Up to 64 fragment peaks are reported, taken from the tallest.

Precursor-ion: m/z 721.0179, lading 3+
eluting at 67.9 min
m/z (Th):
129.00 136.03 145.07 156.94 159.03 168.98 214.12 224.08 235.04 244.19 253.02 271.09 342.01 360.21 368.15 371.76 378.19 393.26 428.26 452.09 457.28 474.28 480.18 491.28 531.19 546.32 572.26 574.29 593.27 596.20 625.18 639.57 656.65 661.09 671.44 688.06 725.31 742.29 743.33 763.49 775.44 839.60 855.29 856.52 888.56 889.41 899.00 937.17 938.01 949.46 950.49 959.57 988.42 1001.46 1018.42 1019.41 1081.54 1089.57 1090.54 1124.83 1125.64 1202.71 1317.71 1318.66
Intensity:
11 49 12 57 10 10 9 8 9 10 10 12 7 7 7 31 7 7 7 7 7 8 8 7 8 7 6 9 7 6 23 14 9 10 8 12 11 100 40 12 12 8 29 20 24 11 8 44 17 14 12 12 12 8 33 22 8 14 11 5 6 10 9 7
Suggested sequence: GSSGPPVYVDLAYIPNHCSGK
P(correct): 99%
Formula: C96H145N25O30S | Mass error: +0.4 ppm | Intensity explained: 59% | Cleavages seen: 10 of 20 | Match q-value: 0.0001 | Organism: Mus musculus | Observed mass: 2160.032 Da
Peak identities: y1-H2O (129.00) | immonium Y (136.03) | b2 (145.07) | b3-H2O (214.12) | b4-H2O (271.09) | b5-H2O (368.15) | y7++ (371.76) | y8++ (428.26) | b10++ (480.18) | y5 (531.19) | b12++ (572.26) | y17+++ (625.18) | y7-NH3 (725.31) | y7 (742.29) | y7 M+1 (743.33) | y8 (855.29) | y16++ (888.56) | y17++ (937.17) | b10 (959.57) | y9-NH3 (1001.46) | y9 (1018.42) | y9 M+1 (1019.41) | y10 (1089.57) | y10 M+1 (1090.54) | b12-H2O (1125.64) | y11 (1202.71) | y12 (1317.71) | y12 M+1 (1318.66)

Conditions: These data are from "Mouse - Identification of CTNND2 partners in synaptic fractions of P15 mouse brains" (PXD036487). Sample: Mus musculus. Experimental condition: strain: Swiss; material: brain synaptic membrane fraction; time: postnatal day 15. The digestion used trypsin. Fragmentation was carried out by HCD, with Orbitrap Fusion as the instrument. Expect fragment mass errors of up to 0.5 m/z.